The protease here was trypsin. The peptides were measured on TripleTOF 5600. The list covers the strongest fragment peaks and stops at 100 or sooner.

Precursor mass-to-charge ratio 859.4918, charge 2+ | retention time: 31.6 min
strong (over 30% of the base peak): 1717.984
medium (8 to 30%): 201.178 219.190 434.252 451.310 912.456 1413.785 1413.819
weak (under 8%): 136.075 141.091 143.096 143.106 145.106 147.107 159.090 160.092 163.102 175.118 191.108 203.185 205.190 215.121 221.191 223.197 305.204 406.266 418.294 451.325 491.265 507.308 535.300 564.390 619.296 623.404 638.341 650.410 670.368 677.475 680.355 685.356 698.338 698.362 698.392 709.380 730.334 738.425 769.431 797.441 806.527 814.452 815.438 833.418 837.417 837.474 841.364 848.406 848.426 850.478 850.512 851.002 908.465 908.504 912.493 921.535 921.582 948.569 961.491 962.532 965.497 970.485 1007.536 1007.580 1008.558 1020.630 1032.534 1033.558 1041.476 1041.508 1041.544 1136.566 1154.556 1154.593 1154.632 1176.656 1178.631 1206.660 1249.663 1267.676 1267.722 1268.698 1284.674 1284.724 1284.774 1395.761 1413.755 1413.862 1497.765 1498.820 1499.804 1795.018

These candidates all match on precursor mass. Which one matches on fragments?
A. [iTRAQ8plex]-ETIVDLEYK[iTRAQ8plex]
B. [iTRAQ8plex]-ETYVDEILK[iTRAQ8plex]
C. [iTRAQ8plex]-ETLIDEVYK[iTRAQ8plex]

Option B, [iTRAQ8plex]-ETYVDEILK[iTRAQ8plex]. How many b and y ions does each candidate match? 5 for A, 13 for B and 5 for C.

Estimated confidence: 99%
Fragment matches: 136.08 (imm. Y) | 406.27 (a1) | 434.25 (b1) | 451.33 (y1) | 507.31 (a2) | 535.30 (b2) | 670.37 (a3) | 677.48 (y3) | 680.36 (b3-H2O) | 698.36 (b3) | 797.44 (b4) | 806.53 (y4) | 850.48 (prec-H2O²⁺) | 912.46 (b5) | 1020.63 (y6) | 1041.51 (b6) | 1136.57 (b7-H2O) | 1154.59 (b7) | 1249.66 (b8-H2O) | 1267.68 (b8) | 1267.72 (y8-NH3) | 1284.72 (y8) | 1717.98 (prec)